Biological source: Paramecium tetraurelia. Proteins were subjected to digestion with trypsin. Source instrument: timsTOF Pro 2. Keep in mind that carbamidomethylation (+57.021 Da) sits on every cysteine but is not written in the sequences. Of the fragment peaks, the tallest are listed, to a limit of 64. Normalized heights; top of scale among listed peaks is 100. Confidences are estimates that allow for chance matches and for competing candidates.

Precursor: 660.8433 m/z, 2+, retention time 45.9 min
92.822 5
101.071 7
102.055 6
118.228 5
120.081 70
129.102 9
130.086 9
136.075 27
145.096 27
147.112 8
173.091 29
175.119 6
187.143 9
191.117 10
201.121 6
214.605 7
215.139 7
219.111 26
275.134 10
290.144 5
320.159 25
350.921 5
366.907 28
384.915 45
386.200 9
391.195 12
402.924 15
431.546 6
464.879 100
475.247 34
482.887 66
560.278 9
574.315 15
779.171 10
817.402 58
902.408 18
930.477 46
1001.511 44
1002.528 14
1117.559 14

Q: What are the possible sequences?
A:
1. TAFALNEVAQEK (secure)

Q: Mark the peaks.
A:
- 101.071: Imm-Q
- 102.055: Imm-E
- 120.081: Imm-F
- 129.102: y(1)-H2O
- 130.086: y(1)-NH3
- 145.096: a(2)
- 147.112: y(1)
- 173.091: b(2)
- 191.117: int(AF-CO)
- 219.111: int(AF)
- 320.159: b(3)
- 386.200: y(3)-H2O
- 391.195: b(4)
- 475.247: y(4)
- 574.315: y(5)
- 817.402: y(7)
- 930.477: y(8)
- 1001.511: y(9)

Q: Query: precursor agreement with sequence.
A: With a calculated m/z of 660.8433, the error comes to -0.1 ppm.

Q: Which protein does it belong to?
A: Uncharacterized protein (GSPATT00025671001, A0ECB7), residues 204 to 215.

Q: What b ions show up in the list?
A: b2, b3 and b4.

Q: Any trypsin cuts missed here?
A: No missed sites.